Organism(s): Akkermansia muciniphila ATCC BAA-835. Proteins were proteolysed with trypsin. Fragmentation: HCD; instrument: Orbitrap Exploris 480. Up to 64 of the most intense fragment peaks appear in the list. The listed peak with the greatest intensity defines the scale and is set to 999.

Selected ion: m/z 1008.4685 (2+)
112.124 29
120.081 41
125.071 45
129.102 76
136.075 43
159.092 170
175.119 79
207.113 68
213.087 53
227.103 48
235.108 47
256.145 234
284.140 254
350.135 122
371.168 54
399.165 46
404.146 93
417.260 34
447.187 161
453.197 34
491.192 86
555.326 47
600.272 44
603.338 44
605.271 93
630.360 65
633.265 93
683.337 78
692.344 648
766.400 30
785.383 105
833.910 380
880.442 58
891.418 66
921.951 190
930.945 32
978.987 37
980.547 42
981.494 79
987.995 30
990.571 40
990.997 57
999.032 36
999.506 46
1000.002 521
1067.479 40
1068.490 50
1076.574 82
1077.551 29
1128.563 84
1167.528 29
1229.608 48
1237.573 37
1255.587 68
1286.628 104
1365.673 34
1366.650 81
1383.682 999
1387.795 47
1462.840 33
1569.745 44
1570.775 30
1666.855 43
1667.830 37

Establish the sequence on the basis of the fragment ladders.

The neutral mass is 2014.922 Da for the 2+ precursor at m/z 1008.4685.

Here is the y series, read from the C-terminus and starting from water plus a proton (19.018):
y? 417.260: +398.242 = a stretch that the mass alone does not identify
y? 603.338: +186.078 = W
y? 766.400: +163.062 = Y
y? 880.442: +114.042 = N
y? 981.494: +101.052 = T
y? 1128.563: +147.069 = F
y? 1229.608: +101.045 = T
y? 1286.628: +57.020 = G
y? 1383.682: +97.054 = P
Last y ion to whole peptide (MH+): 632.25 = a stretch that the mass alone does not identify

b series, read from the N-terminus, beginning at a proton (1.007):
b2 235.108: +234.101 = tentatively A + Y, or F + S, or H + P, order unknown
b3 350.135: +115.027 = D
b4 447.187: +97.052 = P
b5 633.265: +186.078 = W

Reading, N- to C-terminus: (234.101 Da)DPWPGTFTNYW(398.242 Da) (unresolved stretches are given as masses).

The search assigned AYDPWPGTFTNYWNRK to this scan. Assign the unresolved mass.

AY accounts for the 234.101 gap (calc. 234.100).
NRK accounts for the 398.242 gap (calc. 398.239).
The whole peptide comes to 2014.933 Da, against 2014.922 measured.

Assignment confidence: very likely, 90%
Assignments: [(120.08, "immonium F"), (129.10, "y1-H2O"), (136.08, "immonium Y"), (159.09, "immonium W"), (207.11, "a2"), (213.09, "int DP"), (235.11, "b2"), (256.15, "int PW-CO"), (284.14, "int PW"), (350.14, "b3"), (399.17, "int DPW"), (417.26, "y3"), (447.19, "b4"), (603.34, "y4"), (605.27, "a5"), (633.27, "b5"), (683.34, "y11-H2O(2+)"), (692.34, "y11(2+)"), (766.40, "y5"), (785.38, "y12(2+)"), (833.91, "y13(2+)"), (880.44, "y6"), (891.42, "y14(2+)"), (981.49, "y7"), (1128.56, "y8"), (1229.61, "y9"), (1286.63, "y10"), (1365.67, "y11-H2O"), (1366.65, "y11-NH3"), (1383.68, "y11")]